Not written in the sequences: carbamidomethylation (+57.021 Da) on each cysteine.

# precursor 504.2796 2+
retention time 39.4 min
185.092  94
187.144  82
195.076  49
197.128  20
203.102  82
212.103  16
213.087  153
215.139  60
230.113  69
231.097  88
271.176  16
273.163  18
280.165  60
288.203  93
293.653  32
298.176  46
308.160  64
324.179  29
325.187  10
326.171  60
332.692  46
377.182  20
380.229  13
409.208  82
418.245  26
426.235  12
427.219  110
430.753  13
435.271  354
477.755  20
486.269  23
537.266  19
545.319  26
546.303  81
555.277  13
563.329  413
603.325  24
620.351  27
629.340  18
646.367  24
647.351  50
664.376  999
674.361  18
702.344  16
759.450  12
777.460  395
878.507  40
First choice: ETITQFLR [99%]
Modifications: none; Formula: C45H74N12O14; Theoretical neutral mass: 1006.5447 Da; Precursor error: -0.1 ppm; Explained intensity: 85%; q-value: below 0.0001; Source protein: AAA+ ATPase domain-containing protein (CTHT_0001250, G0RZ07); Protein positions: 913-920; Species: Chaetomium thermophilum; Residues whose order the peaks leave open: L7-R8
Peak identities: y5+ at 664.376; y4+ at 563.329; y6+ at 777.460; y3+ at 435.271; b2-H2O+ at 213.087; b4-H2O+ at 427.219; y2+ at 288.203; b2+ at 231.097; int. TI-CO at 187.144; a2+ at 203.102; y4-NH3+ at 546.303; int. TQ at 230.113; int. TI at 215.139; b3-H2O+ at 326.171; y5-NH3+ at 647.351; y5++ at 332.692; y7+ at 878.507; y5-NH3++ at 324.179; y4-H2O+ at 545.319; y3-NH3+ at 418.245; y5-H2O+ at 646.367; int. TI-H2O at 197.128; int. TQF at 377.182; int. TQ-H2O at 212.103; y2-NH3+ at 271.176; b6-H2O+ at 702.344; y7-H2O++ at 430.753; y6-H2O++ at 380.229; b5-H2O+ at 555.277; y6-H2O+ at 759.450

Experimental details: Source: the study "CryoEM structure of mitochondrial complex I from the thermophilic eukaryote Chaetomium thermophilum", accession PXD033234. Sample species: Thermochaetoides thermophila. Sample conditions: material: purified mitochondrial complex I. The protease used was trypsin. Which instrument and fragmentation? Orbitrap Fusion Lumos and HCD.